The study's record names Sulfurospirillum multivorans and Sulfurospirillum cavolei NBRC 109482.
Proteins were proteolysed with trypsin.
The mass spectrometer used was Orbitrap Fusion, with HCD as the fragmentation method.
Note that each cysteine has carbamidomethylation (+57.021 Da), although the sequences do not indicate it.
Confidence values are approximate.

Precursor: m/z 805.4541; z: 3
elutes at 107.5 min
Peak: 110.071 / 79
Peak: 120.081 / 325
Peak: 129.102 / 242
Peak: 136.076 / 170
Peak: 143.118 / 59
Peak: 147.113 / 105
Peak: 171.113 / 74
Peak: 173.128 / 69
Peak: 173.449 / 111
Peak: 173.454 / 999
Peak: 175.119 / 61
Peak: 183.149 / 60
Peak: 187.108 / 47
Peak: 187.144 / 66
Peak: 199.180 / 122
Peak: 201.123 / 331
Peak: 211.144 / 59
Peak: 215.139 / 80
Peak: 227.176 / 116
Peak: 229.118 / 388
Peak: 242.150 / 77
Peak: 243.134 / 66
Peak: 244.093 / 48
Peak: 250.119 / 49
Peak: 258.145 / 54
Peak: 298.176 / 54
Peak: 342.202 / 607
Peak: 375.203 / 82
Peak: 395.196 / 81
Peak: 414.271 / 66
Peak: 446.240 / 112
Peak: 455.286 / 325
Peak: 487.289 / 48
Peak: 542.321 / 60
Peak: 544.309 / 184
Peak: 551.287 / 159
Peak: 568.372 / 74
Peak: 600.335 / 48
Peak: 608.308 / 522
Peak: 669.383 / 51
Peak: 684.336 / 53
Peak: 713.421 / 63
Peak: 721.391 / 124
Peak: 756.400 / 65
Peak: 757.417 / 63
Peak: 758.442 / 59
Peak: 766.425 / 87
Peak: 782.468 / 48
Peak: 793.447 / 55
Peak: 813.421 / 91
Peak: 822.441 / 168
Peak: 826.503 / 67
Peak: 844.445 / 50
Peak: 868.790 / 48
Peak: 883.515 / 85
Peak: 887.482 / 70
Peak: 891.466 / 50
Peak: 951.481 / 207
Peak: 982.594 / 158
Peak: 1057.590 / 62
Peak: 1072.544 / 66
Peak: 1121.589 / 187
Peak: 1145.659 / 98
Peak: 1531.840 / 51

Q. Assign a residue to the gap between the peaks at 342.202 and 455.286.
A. The gap is 113.084, which matches leucine or isoleucine (L/I), residue mass 113.084.

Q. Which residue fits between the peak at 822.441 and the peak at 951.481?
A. The difference is 129.040, which corresponds to glutamate (E), residue mass 129.043.

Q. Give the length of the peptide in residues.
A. Peptide length = 23 residues.

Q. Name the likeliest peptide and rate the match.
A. DILLLDVTPLSLGIETLGGVM(+15.99)TK
Match confidence: very high, 99%

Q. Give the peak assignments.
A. 147.113 -> y1 +K, 395.196 -> y3 +M(+15.99)T, 551.287 -> y5 +GV, 608.308 -> y6 +G, 721.391 -> y7 +L, 822.441 -> y8 +T, 951.481 -> y9 +E, 1121.589 -> y11 +GI, 1531.840 -> y15, 766.425 -> y15++, 229.118 -> b2 +DI, 342.202 -> b3 +L, 455.286 -> b4 +L, 568.372 -> b5 +L, 782.468 -> b7 +DV, 883.515 -> b8 +T, 129.102 -> y1-H2O, 487.289 -> y5-CH4SO, 544.309 -> y6-CH4SO, 758.442 -> y8-CH4SO, 887.482 -> y9-CH4SO, 1057.590 -> y11-CH4SO, 757.417 -> y15-H2O++, 201.123 -> a2, 143.118 -> int. LG-CO, 171.113 -> int. LG, 183.149 -> int. PL-CO, 187.144 -> int. TL-CO, 199.180 -> int. IL-CO, 211.144 -> int. PL, 215.139 -> int. TL, 227.176 -> int. IL, 243.134 -> int. IE, 258.145 -> int. SLG, 298.176 -> int. VTP

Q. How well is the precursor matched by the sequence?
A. Error +0.6 ppm vs. calculated m/z 805.4536.

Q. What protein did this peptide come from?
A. Chaperone protein DnaK (dnaK, A0AA86AMD5, Sulfurospirillum multivorans), residues 382 to 404.